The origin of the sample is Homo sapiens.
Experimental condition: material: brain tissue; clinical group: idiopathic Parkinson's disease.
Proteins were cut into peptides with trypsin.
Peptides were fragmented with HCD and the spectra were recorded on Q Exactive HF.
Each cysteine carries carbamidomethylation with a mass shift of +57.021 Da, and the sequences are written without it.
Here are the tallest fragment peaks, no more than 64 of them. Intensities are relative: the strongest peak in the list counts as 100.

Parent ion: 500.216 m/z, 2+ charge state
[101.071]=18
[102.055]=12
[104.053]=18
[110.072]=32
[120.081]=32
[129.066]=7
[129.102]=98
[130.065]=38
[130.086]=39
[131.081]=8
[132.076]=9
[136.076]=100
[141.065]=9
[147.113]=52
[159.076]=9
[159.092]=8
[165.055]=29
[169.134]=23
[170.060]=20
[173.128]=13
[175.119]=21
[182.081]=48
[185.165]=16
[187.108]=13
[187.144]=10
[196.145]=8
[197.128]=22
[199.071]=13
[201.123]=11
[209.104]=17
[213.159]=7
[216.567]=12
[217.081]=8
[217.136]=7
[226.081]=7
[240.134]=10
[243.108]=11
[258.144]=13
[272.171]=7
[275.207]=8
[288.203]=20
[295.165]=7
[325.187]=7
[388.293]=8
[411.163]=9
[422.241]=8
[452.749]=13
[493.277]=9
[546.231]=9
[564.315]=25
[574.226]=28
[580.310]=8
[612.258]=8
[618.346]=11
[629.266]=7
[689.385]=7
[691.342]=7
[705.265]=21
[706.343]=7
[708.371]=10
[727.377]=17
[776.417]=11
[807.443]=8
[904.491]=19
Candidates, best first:
1. AHSDYMLY (moderate, 75%)
Peak assignments: 104.053 imm(M), 110.072 imm(H), 136.076 imm(Y), 182.081 y1, 209.104 b2, 295.165 y2, 411.163 b4, 546.231 a5, 574.226 b5, 705.265 b6